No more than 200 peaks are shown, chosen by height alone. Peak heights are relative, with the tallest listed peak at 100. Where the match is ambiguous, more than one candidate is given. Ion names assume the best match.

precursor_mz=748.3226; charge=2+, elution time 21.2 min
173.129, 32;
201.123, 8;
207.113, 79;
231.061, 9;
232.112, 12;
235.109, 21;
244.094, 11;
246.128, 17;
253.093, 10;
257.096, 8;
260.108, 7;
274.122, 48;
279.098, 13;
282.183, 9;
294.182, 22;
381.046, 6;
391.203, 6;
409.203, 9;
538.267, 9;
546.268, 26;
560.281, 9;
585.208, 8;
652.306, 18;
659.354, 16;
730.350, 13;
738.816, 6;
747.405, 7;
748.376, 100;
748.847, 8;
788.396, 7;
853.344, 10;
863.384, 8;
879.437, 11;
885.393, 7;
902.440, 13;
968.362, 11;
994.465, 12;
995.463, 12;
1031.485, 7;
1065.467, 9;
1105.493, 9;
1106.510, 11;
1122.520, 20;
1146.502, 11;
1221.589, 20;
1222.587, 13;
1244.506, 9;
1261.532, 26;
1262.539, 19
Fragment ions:
294.182,y2
546.268,y4
659.354,y5
788.396,y6
902.440,y7
1031.485,y8
1146.502,y9
1261.532,y10
235.109,b2
391.203,y3-H2O
1244.506,y10-NH3
207.113,a2
231.061,internal DD
244.094,internal EN
253.093,internal HD
279.098,internal YD
1262.539,y10 isotope
Candidate sequences:
1. AYDDENELHDFK, 0.99
Molecular formula: C65H90N16O25 | Mass error: +2.9 ppm | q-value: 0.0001

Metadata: Experimental condition: organism: Plasmodium falciparum; strain: NF54; extract: streptavidin pull-down of biotinylated proteins; method: nanoLC-MS/MS Orbitrap Exploris 480 DDA positive mode. The digestion used trypsin. Spectra were acquired by HCD fragmentation.